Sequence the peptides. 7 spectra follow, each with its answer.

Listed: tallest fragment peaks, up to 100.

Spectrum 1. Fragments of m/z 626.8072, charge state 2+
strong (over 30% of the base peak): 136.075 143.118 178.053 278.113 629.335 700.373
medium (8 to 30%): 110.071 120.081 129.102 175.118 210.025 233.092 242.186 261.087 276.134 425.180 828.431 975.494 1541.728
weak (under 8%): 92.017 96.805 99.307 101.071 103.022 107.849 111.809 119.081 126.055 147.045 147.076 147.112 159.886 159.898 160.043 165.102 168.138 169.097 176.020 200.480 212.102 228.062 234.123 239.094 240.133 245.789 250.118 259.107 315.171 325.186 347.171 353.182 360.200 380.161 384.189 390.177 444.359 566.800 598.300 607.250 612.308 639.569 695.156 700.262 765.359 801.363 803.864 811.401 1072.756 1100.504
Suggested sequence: YNFQAPATNAR
Match confidence: high, 99%
Not ruled out: none
Peaks accounted for: {"101.071": "immonium Q", "120.081": "immonium F", "136.075": "immonium Y", "169.097": "internal AP", "175.118": "y(1)+", "240.133": "internal APA", "250.118": "a(2)+", "261.087": "b(2)-NH3+", "276.134": "internal FQ", "278.113": "b(2)+", "315.171": "y(6)++", "347.171": "internal FQA", "360.200": "y(3)+", "384.189": "internal PATN", "390.177": "internal NFQ", "425.180": "b(3)+", "607.250": "b(5)-NH3+", "612.308": "y(6)-NH3+", "629.335": "y(6)+", "700.373": "y(7)+", "811.401": "y(8)-NH3+", "828.431": "y(8)+", "975.494": "y(9)+"}

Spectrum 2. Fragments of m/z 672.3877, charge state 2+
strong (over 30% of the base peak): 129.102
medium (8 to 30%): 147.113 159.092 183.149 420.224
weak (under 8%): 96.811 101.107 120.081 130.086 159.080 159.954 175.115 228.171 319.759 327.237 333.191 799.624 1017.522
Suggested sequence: KVVENGALLSWK
Match confidence: fairly high, 90%
Not ruled out: none
Peaks accounted for: {"101.107": "a(1)+", "129.102": "y(1)-H2O+", "130.086": "y(1)-NH3+", "147.113": "y(1)+", "159.092": "immonium W", "228.171": "b(2)+", "327.237": "b(3)+", "333.191": "y(2)+", "420.224": "y(3)+", "1017.522": "y(9)+"}

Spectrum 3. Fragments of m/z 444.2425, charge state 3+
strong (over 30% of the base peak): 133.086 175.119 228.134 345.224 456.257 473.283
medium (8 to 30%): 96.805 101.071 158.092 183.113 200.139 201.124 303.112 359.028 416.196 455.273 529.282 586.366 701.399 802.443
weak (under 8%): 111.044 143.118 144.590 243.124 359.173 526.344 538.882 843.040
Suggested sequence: LNMGITDLQGLR
Match confidence: high, 99%
Not ruled out: none
Peaks accounted for: {"101.071": "immonium Q", "158.092": "y(1)-NH3+", "175.119": "y(1)+", "200.139": "a(2)+", "228.134": "b(2)+", "303.112": "internal NMG", "345.224": "y(3)+", "359.173": "b(3)+", "416.196": "b(4)+", "455.273": "y(4)-H2O+", "456.257": "y(4)-NH3+", "473.283": "y(4)+", "529.282": "b(5)+", "586.366": "y(5)+", "701.399": "y(6)+", "802.443": "y(7)+"}

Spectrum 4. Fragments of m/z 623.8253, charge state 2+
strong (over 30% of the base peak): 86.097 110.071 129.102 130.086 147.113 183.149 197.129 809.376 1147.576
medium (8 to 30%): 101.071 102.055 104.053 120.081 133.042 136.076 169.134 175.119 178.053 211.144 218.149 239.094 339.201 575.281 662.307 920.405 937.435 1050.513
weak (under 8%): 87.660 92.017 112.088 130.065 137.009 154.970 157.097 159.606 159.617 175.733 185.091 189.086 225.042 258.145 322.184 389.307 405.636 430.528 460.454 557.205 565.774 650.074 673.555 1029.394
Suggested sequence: VPLQFSGQNEK
Match confidence: high, 99%
Not ruled out: none
Peaks accounted for: {"86.097": "immonium L/I", "101.071": "immonium Q", "102.055": "immonium E", "120.081": "immonium F", "129.102": "y(1)-H2O+", "130.086": "y(1)-NH3+", "147.113": "y(1)+", "169.134": "a(2)+", "183.149": "internal PL-CO", "197.129": "b(2)+", "211.144": "internal PL", "258.145": "y(2)-H2O+", "339.201": "internal PLQ", "565.774": "y(10)-NH3++", "575.281": "y(5)+", "662.307": "y(6)+", "809.376": "y(7)+", "920.405": "y(8)-NH3+", "937.435": "y(8)+", "1050.513": "y(9)+", "1147.576": "y(10)+"}

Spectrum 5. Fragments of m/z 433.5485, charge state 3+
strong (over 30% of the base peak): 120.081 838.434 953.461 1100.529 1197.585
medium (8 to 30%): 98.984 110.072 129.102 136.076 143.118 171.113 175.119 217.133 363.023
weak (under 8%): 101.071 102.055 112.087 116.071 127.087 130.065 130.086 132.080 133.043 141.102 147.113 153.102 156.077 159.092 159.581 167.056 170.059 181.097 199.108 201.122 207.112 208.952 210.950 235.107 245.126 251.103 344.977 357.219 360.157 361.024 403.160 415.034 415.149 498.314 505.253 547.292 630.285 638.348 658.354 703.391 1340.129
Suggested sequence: TPFDYC[Carbamidomethyl]ALRR
Match confidence: high, 99%
Not ruled out: none
Peaks accounted for: {"112.087": "immonium R-NH3", "120.081": "immonium F", "133.043": "immonium C(cam)", "136.076": "immonium Y", "171.113": "a(2)+", "175.119": "y(1)+", "181.097": "b(2)-H2O+", "199.108": "b(2)+", "217.133": "internal PF-CO", "245.126": "internal PF", "360.157": "internal PFD", "498.314": "y(4)-NH3+", "838.434": "y(6)+", "953.461": "y(7)+", "1100.529": "y(8)+", "1197.585": "y(9)+"}

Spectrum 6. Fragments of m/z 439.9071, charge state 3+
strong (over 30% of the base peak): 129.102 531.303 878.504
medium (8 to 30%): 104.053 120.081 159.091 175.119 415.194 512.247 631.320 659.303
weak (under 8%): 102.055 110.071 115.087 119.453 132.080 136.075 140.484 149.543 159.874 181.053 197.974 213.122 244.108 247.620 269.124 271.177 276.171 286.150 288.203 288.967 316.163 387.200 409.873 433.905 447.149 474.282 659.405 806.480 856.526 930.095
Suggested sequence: EREPFKGWIR
Match confidence: high, 99%
Not ruled out: none
Peaks accounted for: {"102.055": "a(1)+", "120.081": "immonium F", "159.091": "immonium W", "175.119": "y(1)+", "244.108": "internal GW", "247.620": "b(4)-H2O++", "269.124": "b(2)-NH3+", "271.177": "y(2)-NH3+", "276.171": "internal FK", "286.150": "b(2)+", "288.203": "y(2)+", "387.200": "a(3)+", "415.194": "b(3)+", "433.905": "prec-H2O+++", "474.282": "y(3)+", "512.247": "b(4)+", "531.303": "y(4)+"}

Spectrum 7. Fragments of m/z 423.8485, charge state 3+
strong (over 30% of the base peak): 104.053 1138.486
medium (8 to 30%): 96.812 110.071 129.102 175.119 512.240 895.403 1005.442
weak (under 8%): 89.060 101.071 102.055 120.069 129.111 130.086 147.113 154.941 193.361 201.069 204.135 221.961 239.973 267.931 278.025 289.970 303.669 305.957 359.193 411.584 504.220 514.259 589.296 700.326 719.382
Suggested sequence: MDQC[Carbamidomethyl]ESSTRR
Match confidence: high, 99%
Not ruled out: none
Peaks accounted for: {"101.071": "immonium Q", "102.055": "immonium E", "104.053": "immonium M", "175.119": "y(1)+", "303.669": "y(5)++", "895.403": "y(7)+", "1005.442": "y(8)-H2O+", "1138.486": "y(9)+"}

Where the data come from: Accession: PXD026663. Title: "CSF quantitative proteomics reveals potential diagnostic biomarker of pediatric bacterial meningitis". Sample: Homo sapiens. The protein sample was treated with trypsin for digestion. Data were collected on Q Exactive. Peaks come from MaxQuant's processed lists, in which most multiply charged fragments are given as 1+.